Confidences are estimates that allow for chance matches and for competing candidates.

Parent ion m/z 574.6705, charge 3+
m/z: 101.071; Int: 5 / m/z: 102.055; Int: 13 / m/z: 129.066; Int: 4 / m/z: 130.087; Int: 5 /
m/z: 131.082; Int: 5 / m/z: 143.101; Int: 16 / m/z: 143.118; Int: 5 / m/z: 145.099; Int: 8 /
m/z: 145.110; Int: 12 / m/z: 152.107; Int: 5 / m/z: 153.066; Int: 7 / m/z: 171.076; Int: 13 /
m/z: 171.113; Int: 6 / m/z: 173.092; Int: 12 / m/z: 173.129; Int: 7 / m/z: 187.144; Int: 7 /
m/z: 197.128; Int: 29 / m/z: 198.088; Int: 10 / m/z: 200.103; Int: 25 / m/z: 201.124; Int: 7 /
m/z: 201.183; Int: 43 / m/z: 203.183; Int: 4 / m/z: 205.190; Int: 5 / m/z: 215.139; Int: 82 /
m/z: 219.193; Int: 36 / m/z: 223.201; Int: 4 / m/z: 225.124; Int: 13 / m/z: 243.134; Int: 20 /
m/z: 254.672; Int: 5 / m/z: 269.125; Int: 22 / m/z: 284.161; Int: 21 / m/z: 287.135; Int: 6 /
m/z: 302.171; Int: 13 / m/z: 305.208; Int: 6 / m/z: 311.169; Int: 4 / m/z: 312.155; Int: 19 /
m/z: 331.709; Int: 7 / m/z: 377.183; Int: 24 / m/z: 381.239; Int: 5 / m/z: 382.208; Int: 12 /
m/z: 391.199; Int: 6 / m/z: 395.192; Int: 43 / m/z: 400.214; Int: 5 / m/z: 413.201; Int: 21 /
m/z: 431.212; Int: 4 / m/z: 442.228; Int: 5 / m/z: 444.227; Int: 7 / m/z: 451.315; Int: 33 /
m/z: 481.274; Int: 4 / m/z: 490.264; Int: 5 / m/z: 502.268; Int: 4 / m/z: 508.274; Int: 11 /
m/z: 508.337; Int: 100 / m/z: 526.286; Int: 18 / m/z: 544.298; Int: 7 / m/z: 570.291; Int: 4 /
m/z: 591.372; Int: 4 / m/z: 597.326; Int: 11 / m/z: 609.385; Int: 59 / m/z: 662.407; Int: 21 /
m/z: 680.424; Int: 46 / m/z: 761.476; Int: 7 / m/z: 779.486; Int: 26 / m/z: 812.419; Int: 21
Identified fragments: 101.071 is Q immonium, 102.055 is a1, 143.118 is int. VA-CO, 171.113 is int. VA, 173.092 is int. AT, 173.129 is int. LS-CO, 200.103 is int. AQ, 201.124 is int. LS, 215.139 is a2, 225.124 is b2-H2O, 243.134 is b2, 254.672 is y2 2+, 269.125 is int. AQS-H2O, 287.135 is int. AQS, 302.171 is a3, 312.155 is b3-H2O, 331.709 is y4-H2O 2+, 381.239 is y5-H2O 2+, 413.201 is b4-H2O, 431.212 is b4, 451.315 is y1, 508.337 is y2, 526.286 is b5-H2O, 544.298 is b5, 591.372 is y3-H2O, 597.326 is b6-H2O, 609.385 is y3, 662.407 is y4-H2O, 680.424 is y4, 761.476 is y5-H2O, 779.486 is y5, 812.419 is b8-H2O
Best candidate: ELSTIAQSIVATGK(itraq8) (0.99)
Mods: an iTRAQ 8-plex tag on K14; Elemental formula: C68[13C]7H132N19[15N]O25; Theoretical neutral mass: 1720.9878 Da; Precursor error: +1.1 ppm; Explained intensity: 64%; Neutral mass: 1720.990 Da

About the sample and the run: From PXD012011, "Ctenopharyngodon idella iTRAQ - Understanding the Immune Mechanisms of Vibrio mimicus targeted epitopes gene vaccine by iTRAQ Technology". organism=Ctenopharyngodon idella. The protease here was trypsin. Instrument | Q Exactive.